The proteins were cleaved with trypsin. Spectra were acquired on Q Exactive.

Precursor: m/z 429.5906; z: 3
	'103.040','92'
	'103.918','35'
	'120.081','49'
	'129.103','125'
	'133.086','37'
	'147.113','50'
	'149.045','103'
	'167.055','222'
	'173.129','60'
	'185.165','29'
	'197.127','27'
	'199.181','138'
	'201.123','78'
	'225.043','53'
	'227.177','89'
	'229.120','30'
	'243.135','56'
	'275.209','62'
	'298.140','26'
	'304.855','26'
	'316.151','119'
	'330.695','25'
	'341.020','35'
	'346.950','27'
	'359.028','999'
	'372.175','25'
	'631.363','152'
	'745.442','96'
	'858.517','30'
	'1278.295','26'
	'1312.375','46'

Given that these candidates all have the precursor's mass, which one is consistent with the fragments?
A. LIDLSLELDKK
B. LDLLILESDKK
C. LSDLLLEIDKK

Option C: LSDLLLEIDKK. Count the b and y ions that match: 4 for A, 3 for B and 6 for C.

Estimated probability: 99%
Fragment matches:
  129.103 y1-18
  316.151 b3
  745.442 y6
  201.123 b2
  275.209 y2
  173.129 a2
  147.113 y1
  858.517 y7
  298.140 b3-18